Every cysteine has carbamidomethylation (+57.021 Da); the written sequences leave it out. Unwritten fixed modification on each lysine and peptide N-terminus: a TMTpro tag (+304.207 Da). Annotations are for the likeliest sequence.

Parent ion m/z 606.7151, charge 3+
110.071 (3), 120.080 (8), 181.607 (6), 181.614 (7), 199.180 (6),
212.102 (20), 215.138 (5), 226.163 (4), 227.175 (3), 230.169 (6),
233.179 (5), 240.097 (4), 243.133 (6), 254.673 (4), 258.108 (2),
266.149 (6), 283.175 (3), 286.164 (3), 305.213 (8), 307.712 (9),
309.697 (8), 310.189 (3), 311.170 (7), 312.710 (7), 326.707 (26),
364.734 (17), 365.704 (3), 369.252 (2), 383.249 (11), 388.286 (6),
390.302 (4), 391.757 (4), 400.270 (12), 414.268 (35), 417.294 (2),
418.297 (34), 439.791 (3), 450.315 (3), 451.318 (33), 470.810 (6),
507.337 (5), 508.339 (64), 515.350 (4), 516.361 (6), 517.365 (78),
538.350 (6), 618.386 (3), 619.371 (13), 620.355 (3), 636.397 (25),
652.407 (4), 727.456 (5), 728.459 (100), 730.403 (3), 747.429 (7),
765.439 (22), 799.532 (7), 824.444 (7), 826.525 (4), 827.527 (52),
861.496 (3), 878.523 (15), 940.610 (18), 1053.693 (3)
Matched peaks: 451.318 [y1 +K] | 226.163 [y1^2] | 508.339 [y2 +G] | 254.673 [y2^2] | 636.397 [y3 +Q] | 765.439 [y4 +E] | 878.523 [y5 +L] | 418.297 [b1 +I] | 517.365 [b2 +V] | 728.459 [b4 +PN] | 827.527 [b5 +V] | 940.610 [b6 +L] | 1053.693 [b7 +L] | 618.386 [y3-H2O] | 619.371 [y3-NH3] | 310.189 [y3-NH3^2] | 747.429 [y4-H2O] | 861.496 [y5-NH3] | 390.302 [a1] | 799.532 [a5] | 199.180 [internal-LL-CO] | 212.102 [internal-PN] | 215.138 [internal-LE-CO] | 227.175 [internal-LL] | 240.097 [internal-EQ-H2O] | 243.133 [internal-LE] | 258.108 [internal-EQ] | 311.170 [internal-VPN] | 305.213 [whole tag]
Top candidate: IVPNVLLEQGK (prob. 0.99)
Theoretical neutral mass: 1817.1272 Da; Matched intensity: 69%; Bonds covered: 9 of 10; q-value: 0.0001; Protein: Citrate synthase, mitochondrial (CS, O75390); Organism: Homo sapiens; Neutral mass: 1817.123 Da

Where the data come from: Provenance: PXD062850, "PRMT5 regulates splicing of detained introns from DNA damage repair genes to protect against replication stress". The biological material was derived from Homo sapiens. Recorded for this sample: material: Merkel cell carcinoma cells. Peptides were produced with trypsin as the protease. Instrument and fragmentation method: Orbitrap Eclipse, HCD.